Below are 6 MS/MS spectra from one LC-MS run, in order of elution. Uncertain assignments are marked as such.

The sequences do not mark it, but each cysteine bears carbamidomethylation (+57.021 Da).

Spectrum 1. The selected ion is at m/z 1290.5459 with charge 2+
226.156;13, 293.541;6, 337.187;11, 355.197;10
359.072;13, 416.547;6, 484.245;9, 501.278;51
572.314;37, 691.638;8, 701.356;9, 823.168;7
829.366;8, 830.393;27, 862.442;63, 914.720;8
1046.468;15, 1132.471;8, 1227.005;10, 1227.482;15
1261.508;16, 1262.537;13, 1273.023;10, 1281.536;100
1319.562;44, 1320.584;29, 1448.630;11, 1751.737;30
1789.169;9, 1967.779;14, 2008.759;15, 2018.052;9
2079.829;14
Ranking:
* KPEEESESSEEGSESEEEAPAGTR	confident
Stretches of unproven order: K1-P2, S6-E7, S8-E10, S13-E14, S15-E16, P20-R24
Assigned peaks:
  226.156 b2
  337.187 b3-H2O
  355.197 b3
  484.245 b4
  501.278 y5
  572.314 y6
  701.356 y7
  829.366 b7
  830.393 y8
  1046.468 y10
  1132.471 b10
  1261.508 b11
  1262.537 y12
  1281.536 prec-H2O++
  1319.562 y13
  1448.630 y14
  1751.737 y17
  1967.779 y19
  2008.759 b18
  2079.829 b19

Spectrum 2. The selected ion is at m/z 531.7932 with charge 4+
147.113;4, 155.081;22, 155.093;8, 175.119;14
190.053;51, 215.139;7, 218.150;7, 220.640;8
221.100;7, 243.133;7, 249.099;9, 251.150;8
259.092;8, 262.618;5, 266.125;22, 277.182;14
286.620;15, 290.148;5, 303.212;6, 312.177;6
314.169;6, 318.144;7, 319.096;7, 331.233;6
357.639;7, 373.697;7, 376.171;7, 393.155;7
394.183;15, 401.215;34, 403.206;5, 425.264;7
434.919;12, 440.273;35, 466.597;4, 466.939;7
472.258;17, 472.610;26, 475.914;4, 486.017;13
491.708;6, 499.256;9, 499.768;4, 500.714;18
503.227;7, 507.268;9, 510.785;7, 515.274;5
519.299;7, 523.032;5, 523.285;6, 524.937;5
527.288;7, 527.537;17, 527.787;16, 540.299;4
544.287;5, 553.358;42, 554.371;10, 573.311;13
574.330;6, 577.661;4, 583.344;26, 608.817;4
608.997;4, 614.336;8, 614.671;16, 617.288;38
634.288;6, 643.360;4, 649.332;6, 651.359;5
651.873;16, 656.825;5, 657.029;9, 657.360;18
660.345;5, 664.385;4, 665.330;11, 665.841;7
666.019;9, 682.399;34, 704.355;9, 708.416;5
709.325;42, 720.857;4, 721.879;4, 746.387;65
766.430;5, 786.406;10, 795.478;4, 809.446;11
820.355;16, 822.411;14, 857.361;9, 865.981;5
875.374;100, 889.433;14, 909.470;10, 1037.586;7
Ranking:
* HQQLSDLHKQNLEIHRK	confident
Stretches of unproven order: H1-Q2, S5-D6, Q10-N11
Assigned peaks:
  147.113 y1
  220.640 y3++
  249.099 b2-NH3
  266.125 b2
  277.182 y4++
  303.212 y2
  376.171 b3-H2O
  394.183 b3
  434.919 y10+++
  440.273 y3
  472.610 y11+++
  507.268 b4
  510.785 y8-NH3++
  519.299 y8++
  527.288 prec-H2O++++
  527.537 prec-NH3++++
  527.787 prec-NH3++++ isotope
  544.287 b9++
  553.358 y4
  577.661 y14+++
  583.344 y9++
  643.360 y10-NH3++
  651.873 y10++
  656.825 b11-NH3++
  664.385 y5-H2O
  682.399 y5
  708.416 y11++
  709.325 b6
  721.879 b12++
  786.406 b13++
  795.478 y6
  809.446 y13++
  822.411 b7
  865.981 y14++
  1037.586 y8

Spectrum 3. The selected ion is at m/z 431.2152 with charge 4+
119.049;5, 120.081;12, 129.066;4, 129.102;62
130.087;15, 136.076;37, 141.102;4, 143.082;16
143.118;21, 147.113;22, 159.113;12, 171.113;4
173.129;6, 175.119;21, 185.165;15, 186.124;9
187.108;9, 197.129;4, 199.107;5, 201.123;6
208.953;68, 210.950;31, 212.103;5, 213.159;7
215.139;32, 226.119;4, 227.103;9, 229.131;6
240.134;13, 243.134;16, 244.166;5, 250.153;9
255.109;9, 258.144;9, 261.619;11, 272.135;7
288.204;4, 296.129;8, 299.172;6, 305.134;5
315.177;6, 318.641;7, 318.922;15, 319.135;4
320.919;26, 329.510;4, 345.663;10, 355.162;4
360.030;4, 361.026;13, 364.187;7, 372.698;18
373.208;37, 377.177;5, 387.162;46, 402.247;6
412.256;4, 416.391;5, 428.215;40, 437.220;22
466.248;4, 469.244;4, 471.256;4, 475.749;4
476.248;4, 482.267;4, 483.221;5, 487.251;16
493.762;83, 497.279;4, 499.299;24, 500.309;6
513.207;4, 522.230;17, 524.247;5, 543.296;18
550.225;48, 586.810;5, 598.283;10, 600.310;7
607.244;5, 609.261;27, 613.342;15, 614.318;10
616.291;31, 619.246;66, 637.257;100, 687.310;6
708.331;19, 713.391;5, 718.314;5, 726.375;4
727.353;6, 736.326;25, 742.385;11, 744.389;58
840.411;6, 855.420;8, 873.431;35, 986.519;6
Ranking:
* DRDYSVLEKENPEK	confident
Stretches of unproven order: D1-R2, P12-E13
Assigned peaks:
  129.102 y1-H2O
  130.087 y1-NH3
  136.076 Imm-Y
  147.113 y1
  185.165 VL-CO internal
  187.108 y3++
  199.107 PE-CO internal
  212.103 NP internal
  213.159 VL internal
  215.139 LE-CO internal
  227.103 PE internal
  243.134 LE internal
  255.109 b2-NH3
  258.144 y2-H2O
  272.135 b2
  319.135 b5++
  329.510 y8+++
  364.187 y6-NH3++
  372.698 y6++
  373.208 y3
  387.162 b3
  428.215 y7-H2O++
  437.220 y7++
  469.244 y4-H2O
  487.251 y4
  493.762 y8++
  522.230 a4
  543.296 y9++
  550.225 b4
  586.810 y10++
  598.283 y5-H2O
  609.261 a5
  616.291 y5
  619.246 b5-H2O
  637.257 b5
  708.331 a6
  718.314 b6-H2O
  726.375 y6-H2O
  736.326 b6
  744.389 y6
  855.420 y7-H2O
  873.431 y7
  986.519 y8

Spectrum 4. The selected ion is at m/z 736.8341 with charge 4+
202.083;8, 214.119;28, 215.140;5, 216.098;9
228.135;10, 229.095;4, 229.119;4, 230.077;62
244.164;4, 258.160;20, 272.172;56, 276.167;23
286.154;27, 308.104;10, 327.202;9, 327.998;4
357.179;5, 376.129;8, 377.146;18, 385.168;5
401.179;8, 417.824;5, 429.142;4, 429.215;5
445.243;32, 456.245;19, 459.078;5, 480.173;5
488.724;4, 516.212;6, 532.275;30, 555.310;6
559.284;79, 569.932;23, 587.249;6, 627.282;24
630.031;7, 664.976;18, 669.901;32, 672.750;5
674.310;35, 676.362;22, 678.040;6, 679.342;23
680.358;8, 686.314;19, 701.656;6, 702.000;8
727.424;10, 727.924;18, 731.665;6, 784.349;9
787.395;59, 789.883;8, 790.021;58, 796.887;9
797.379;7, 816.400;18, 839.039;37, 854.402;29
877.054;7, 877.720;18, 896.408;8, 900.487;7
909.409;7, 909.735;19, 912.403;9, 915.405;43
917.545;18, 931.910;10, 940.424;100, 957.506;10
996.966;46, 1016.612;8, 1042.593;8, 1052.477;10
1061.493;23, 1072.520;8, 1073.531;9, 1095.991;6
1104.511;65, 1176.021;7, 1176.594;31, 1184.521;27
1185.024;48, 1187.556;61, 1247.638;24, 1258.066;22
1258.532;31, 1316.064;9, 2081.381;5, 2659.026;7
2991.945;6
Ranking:
* SLNNFCSQIGDDRPISYCHFSPNSK with an M+1 precursor	doubtful
* SLN[Deamidated]NFCSQIGDDRPISYCHFSPNSK	doubtful
* SLNN[Deamidated]FCSQIGDDRPISYCHFSPNSK	doubtful
* SLNNFCSQ[Deamidated]IGDDRPISYCHFSPNSK	doubtful
Assigned peaks (first sequence):
  214.119 y4-H2O++
  376.129 CSQ internal
  429.215 b4
  445.243 y4
  488.724 y8++
  532.275 y5
  569.932 y14+++
  627.282 y16+++
  664.976 y17+++
  679.342 y6
  790.021 y20+++
  796.887 y13++
  816.400 y7
  839.039 y21+++
  854.402 y14++
  877.054 y22+++
  931.910 y16-NH3++
  940.424 y16++
  996.966 y17++
  1052.477 y18-NH3++
  1095.991 y19-NH3++
  1104.511 y19++
  1176.021 y20-NH3++
  1184.521 y20++
  1185.024 y20++ isotope
  1258.066 y21++

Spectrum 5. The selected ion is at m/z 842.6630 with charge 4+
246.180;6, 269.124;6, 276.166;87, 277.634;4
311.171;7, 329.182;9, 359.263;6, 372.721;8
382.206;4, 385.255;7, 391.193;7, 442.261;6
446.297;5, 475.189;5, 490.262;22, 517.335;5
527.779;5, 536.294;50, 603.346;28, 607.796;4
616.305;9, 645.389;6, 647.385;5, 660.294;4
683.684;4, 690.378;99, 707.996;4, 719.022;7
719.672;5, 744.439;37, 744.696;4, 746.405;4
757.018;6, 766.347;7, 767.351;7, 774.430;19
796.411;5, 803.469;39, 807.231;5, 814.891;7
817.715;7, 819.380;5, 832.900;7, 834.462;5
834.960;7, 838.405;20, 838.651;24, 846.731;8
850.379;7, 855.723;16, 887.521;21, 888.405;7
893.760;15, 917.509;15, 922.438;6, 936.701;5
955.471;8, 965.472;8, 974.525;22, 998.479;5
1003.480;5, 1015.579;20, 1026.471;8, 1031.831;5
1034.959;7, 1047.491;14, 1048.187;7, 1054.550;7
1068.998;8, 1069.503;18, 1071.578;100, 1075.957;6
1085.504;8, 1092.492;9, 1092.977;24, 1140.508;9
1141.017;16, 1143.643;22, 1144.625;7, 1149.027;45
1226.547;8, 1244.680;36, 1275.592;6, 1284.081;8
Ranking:
* IDMDSKFENSNKDLKEELCPGNLSLVDTR	confident
Stretches of unproven order: D2-M3, S5-L14, K15-L18, T28-R29
Assigned peaks:
  269.124 PGN internal
  276.166 y2
  382.206 PGNL internal
  391.193 y3
  475.189 b4
  490.262 y4
  527.779 y10-NH3++
  536.294 y10++
  603.346 y5
  607.796 y11-NH3++
  616.305 y11++
  690.378 y6
  766.347 b19+++
  803.469 y7
  817.715 b21+++
  819.380 b14++
  838.405 prec-NH3++++
  838.651 prec-NH3++++ isotope
  855.723 b22+++
  917.509 y8
  922.438 b24+++
  974.525 y9
  1003.480 y26+++
  1054.550 y10-NH3
  1068.998 b18++
  1069.503 b18++ isotope
  1071.578 y10
  1085.504 y28+++
  1140.508 b19-NH3++
  1141.017 b19-NH3++ isotope
  1149.027 b19++

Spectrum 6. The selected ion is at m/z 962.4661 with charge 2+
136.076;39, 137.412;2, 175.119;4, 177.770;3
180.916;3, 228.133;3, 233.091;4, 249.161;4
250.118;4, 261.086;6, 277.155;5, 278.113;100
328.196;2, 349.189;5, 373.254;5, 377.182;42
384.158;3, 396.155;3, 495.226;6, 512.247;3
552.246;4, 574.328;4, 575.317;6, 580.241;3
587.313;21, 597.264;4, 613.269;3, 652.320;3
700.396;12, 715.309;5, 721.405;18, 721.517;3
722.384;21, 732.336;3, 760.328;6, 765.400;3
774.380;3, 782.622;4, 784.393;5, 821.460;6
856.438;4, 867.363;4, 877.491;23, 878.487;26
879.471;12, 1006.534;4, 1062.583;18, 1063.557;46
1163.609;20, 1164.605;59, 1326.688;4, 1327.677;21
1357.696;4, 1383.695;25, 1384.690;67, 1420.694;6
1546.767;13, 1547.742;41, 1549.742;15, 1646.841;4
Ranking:
* YNVYGYTGQGVFSN[Deamidated]VVR	confident
Stretches of unproven order: Y1-N2, S13-N14
Assigned peaks:
  136.076 Imm-Y
  175.119 y1
  250.118 a2
  261.086 b2-NH3
  278.113 b2
  349.189 a3
  373.254 y3
  377.182 b3
  384.158 YGY internal
  575.317 y5
  580.241 b5-NH3
  597.264 b5
  722.384 y6
  732.336 a6
  760.328 b6
  774.380 y14++
  821.460 y7
  878.487 y8
  1006.534 y9
  1063.557 y10
  1164.605 y11
  1327.677 y12
  1384.690 y13
  1547.742 y14
  1646.841 y15

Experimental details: The sample was prepared from Homo sapiens. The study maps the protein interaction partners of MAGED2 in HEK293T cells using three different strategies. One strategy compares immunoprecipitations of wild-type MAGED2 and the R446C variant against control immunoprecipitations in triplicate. Sample conditions: strain: HEK293T; material: cells. Cleaved with trypsin. Frag. method: HCD.